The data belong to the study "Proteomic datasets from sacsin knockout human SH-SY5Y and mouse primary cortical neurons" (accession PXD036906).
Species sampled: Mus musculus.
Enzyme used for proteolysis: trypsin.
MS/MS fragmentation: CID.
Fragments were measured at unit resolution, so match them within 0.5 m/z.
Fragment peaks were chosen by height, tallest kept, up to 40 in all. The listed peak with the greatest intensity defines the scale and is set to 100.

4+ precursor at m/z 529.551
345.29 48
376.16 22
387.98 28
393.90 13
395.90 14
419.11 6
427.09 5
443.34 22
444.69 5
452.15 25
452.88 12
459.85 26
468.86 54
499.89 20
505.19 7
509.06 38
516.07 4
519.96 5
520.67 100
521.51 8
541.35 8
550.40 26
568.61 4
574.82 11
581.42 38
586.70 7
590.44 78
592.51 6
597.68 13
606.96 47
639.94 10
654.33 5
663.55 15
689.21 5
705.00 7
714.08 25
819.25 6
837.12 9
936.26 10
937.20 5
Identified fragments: 376.16: y1 +K(tmt) | 505.19: y2 +E | 689.21: y4 +PS | 345.29: y4^2 | 452.15: y6^2 +IT | 590.44: y8^2 +YL | 639.94: y9^2 +V | 837.12: b8 | 936.26: b9 +V | 468.86: b9^2 | 550.40: b10^2 +Y | 606.96: b11^2 +L | 663.55: b12^2 +I | 714.08: b13^2 +T | 819.25: b8-18 | 459.85: b9-18^2 | 541.35: b10-18^2 | 597.68: b11-18^2 | 654.33: b12-18^2 | 937.20: b9 isotope
Proposed sequence: EPLPSLEAVYLITPSEK(tmt)
Match probability: 99%
Competing matches: none found
Modified residues: a TMT 6/10/11-plex tag on K17; Bonds covered: 8 of 16; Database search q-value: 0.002; Organism: Mus musculus; Residues whose order the peaks leave open: E1-A8, P14-S15